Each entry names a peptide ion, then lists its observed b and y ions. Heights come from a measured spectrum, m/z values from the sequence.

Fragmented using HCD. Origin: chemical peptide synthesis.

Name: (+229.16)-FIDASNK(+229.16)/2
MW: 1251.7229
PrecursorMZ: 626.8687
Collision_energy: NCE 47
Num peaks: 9
376.276 63 y1+
377.239 100 b1+
490.319 37 y2+
577.351 17 y3+
605.350 89 b3+
648.388 30 y4+
676.387 11 b4+
763.415 19 y5+
877.462 4 b6+

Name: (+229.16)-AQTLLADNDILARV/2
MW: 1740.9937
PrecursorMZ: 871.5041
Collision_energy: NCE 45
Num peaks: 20
274.187 14 y2+
301.207 99 b1+
345.224 14 y3+
429.266 94 b2+
458.309 14 y4+
530.314 100 b3+
571.393 86 y5+
643.398 96 b4+
686.420 6 y6+
756.482 48 b5+
800.462 42 y7+
827.519 16 b6+
915.489 5 y8+
942.546 17 b7+
986.527 6 y9+
1056.589 4 b8+
1099.611 5 y10+
1171.616 26 b9+
1212.695 5 y11+
1313.742 2 y12+

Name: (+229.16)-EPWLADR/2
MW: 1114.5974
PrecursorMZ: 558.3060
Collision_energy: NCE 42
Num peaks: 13
175.119 100 y1+
290.146 5 y2+
359.213 45 b1+
361.183 5 y3+
379.203 1 y6++
456.266 10 b2+
474.267 6 y4+
642.345 26 b3+
660.346 4 y5+
755.429 9 b4+
757.399 38 y6+
826.466 2 b5+
941.493 6 b6+

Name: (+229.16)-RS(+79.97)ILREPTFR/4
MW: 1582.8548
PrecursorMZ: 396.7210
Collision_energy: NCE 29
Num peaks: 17
175.119 40 y1+
193.639 48 b1++
260.648 14 y4++
277.138 79 b2++
312.518 36 b5+++
322.187 43 y2+
333.681 5 b3++
355.532 36 b6+++
387.883 8 b7+++
390.223 6 b4++
403.219 20 y6++
421.565 6 b8+++
423.235 40 y3+
459.761 85 y7++
516.303 100 y8++
520.288 80 y4+
649.330 7 y5+

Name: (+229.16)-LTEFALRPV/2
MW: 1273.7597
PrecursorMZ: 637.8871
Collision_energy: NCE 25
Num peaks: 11
215.139 24 y2+
343.254 18 b1+
444.302 7 b2+
530.821 100 b7++
573.345 19 b3+
702.430 13 y6+
720.413 4 b4+
791.450 10 b5+
831.472 5 y7+
904.534 7 b6+
932.520 19 y8+

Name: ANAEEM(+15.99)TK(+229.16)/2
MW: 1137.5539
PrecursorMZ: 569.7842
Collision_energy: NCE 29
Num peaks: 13
186.087 58 b2+
257.124 56 b3+
376.276 65 y1+
377.204 23 y4++
386.167 29 b4+
477.244 35 y6++
477.323 80 y2+
515.210 8 b5+
534.266 7 y7++
624.359 72 y3+
753.401 100 y4+
882.444 36 y5+
953.481 26 y6+

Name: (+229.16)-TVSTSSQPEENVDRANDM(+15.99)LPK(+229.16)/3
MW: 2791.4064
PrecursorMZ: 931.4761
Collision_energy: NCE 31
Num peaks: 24
331.218 9 b1+
376.276 3 y1+
430.286 11 b2+
473.328 31 y2+
517.318 9 b3+
586.413 3 y3+
595.332 34 y8++
618.366 5 b4+
733.448 30 y4+
759.401 13 y11++
792.430 9 b6+
823.922 10 y12++
920.489 21 b7+
936.970 20 y14++
1030.490 100 b17++
1044.515 9 y16++
1088.031 3 y17++
1104.008 4 b18++
1146.584 10 b9+
1160.550 14 b19++
1182.071 12 y19++
1231.605 8 y20++
1275.627 5 b10+
1603.765 13 b13+

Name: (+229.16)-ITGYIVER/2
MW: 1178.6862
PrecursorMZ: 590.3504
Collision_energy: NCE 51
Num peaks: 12
175.119 100 y1+
304.162 12 y2+
343.254 39 b1+
403.230 7 y3+
444.302 32 b2+
501.323 96 b3+
516.314 4 y4+
664.387 49 b4+
679.377 1 y5+
736.399 3 y6+
777.471 5 b5+
837.446 4 y7+

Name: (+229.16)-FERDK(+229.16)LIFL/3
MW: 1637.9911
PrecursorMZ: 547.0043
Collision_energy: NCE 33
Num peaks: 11
132.102 17 y1+
279.170 67 y2+
331.695 17 b3++
389.208 100 b4++
506.281 24 b2+
567.366 48 y7++
624.379 11 b6++
680.921 35 b7++
754.456 16 b8++
862.596 29 y5+
977.623 11 y6+